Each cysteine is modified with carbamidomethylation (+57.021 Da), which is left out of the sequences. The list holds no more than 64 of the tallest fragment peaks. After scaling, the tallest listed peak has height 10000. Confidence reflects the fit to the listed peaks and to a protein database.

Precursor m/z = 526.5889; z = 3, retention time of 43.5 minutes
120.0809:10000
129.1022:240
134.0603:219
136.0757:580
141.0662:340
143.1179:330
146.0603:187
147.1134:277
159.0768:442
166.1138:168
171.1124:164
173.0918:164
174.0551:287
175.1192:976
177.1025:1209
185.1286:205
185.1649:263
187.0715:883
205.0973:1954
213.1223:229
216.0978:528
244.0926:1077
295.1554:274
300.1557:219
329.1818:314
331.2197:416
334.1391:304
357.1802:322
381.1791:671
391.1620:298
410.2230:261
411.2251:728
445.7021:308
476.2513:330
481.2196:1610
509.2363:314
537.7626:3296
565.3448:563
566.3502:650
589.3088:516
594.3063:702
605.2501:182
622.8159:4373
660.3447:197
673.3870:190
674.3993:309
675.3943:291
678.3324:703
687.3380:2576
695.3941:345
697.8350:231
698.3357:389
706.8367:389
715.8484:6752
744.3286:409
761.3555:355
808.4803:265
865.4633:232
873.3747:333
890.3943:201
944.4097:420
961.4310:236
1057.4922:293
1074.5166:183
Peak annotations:
| m/z | ion |
|---|---|
| 175.1192 | y1 |
| 331.2197 | y2 |
| 166.1138 | y2^2+ |
| 589.3088 | y4 |
| 295.1554 | y4^2+ |
| 761.3555 | y6 |
| 381.1791 | y6^2+ |
| 890.3943 | y7 |
| 445.7021 | y7^2+ |
| 961.4310 | y8 |
| 481.2196 | y8^2+ |
| 1074.5166 | y9 |
| 537.7626 | y9^2+ |
| 594.3063 | y10^2+ |
| 622.8159 | y11^2+ |
| 687.3380 | y12^2+ |
| 715.8484 | y13^2+ |
| 205.0973 | b2 |
| 334.1391 | b3 |
| 391.1620 | b4 |
| 744.3286 | y6-NH3 |
| 873.3747 | y7-NH3 |
| 944.4097 | y8-NH3 |
| 1057.4922 | y9-NH3 |
| 678.3324 | y12-H2O^2+ |
| 706.8367 | y13-H2O^2+ |
| 177.1025 | a2 |
| 143.1179 | GI-CO internal |
| 159.0768 | GE-CO internal |
| 171.1124 | GI internal |
| 185.1286 | LA internal |
| 187.0715 | GE internal |
| 244.0926 | GEG internal |
| 300.1557 | EGI internal |
| 357.1802 | GEGI internal |
| 120.0809 | Imm-F |
Hits:
1. FGEGILAEGDEERR (secure)
PTMs: none | Formula: C66H104N20O25 | Explained intensity: 83% | Source protein: DNA, SC001 (AO090001000291, Q2UNN7) | Protein positions: 298-311 | Precursor neutral mass: 1576.745 Da

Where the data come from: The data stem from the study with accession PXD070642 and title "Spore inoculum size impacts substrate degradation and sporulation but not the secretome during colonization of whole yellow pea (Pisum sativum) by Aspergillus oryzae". The study covers Lathyrus oleraceus and Aspergillus oryzae RIB40. Sample conditions: material: aqueous extract of colonized pea; time: 7 days; medium: whole yellow pea (solid-state fermentation). Peptides were produced with trypsin as the protease. Data were collected on Orbitrap Exploris 480.